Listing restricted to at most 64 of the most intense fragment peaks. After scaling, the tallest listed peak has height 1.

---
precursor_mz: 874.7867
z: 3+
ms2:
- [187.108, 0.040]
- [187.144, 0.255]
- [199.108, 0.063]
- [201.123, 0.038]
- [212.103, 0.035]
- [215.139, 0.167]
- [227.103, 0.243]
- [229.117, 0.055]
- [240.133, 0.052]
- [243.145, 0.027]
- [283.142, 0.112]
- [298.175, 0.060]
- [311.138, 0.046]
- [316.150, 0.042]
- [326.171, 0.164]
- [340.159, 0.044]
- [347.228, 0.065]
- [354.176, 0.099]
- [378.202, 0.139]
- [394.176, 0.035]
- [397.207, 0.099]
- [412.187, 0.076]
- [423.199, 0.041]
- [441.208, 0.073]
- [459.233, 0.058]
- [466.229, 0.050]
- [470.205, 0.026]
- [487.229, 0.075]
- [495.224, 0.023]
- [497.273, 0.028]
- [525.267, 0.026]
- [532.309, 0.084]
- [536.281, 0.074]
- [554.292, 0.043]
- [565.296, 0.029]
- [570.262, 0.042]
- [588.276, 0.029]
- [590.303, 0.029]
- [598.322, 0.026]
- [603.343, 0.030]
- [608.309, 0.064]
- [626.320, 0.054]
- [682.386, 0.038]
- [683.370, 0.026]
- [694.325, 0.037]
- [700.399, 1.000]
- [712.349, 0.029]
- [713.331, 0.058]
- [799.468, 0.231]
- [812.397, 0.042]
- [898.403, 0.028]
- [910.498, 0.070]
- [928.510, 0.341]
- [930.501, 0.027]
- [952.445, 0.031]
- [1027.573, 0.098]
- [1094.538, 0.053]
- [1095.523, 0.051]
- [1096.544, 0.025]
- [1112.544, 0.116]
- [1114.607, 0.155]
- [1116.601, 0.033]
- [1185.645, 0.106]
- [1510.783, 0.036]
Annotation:
347.228: y3 +SIK
532.309: y5 +GQ
603.343: y6 +A
700.399: y7 +P
799.468: y8 +V
928.510: y9 +E
1027.573: y10 +V
1114.607: y11 +S
1185.645: y12 +A
215.139: b2 +TI
378.202: b3 +Y
525.267: b4 +F
626.320: b5 +T
1112.544: b10
682.386: y7-H2O
683.370: y7-NH3
910.498: y9-H2O
608.309: b5-H2O
1094.538: b10-H2O
1095.523: b10-NH3
187.144: a2
497.273: a4
598.322: a5
187.108: int(SV)
199.108: int(TP)
201.123: int(SI)
212.103: int(PN)
227.103: int(PE)
229.117: int(EV)
283.142: int(PNA)
311.138: int(YF)
316.150: int(SVE)
326.171: int(PEV)
340.159: int(PNAG)
354.176: int(PAGQ)
394.176: int(YFT-H2O)
397.207: int(PEVA)
412.187: int(YFT)
441.208: int(PAGQS)
487.229: int(PNAGF)
554.292: int(PAGQSI)
Proposed sequence: TIYFTPNAGFPEVASVEVPAGQSIK (prob. 99%)
Modified residues: none
Explained intensity: 84%
Cleavages seen: 14 of 24
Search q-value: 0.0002
Protein: DNase1 protein (BJF96_g7172, A0A2J8BXK0)
Taxon: Verticillium dahliae

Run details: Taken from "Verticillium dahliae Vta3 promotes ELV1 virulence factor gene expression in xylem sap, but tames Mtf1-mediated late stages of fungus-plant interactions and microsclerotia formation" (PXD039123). In terms of species, the sample is from Verticillium dahliae JR2. The study examines how the transcription factor Vta3 of the tomato wilt fungus Verticillium dahliae controls virulence genes and the regulator Mtf1. For proteomics, GFP-Trap pull-downs from the wild type, a free-GFP strain and a Vta3-GFP strain tested whether Mtf1 co-purifies with Vta3. The sample: strain: JR2; material: mycelium; medium: potato dextrose medium; time: 5 days growth; extract: GFP-Trap pull-down eluate. The proteins underwent trypsin digestion. The measurements were made on Q Exactive HF. These are deconvoluted peaks, so an ion of higher charge, the precursor included, can appear at its 1+ m/z.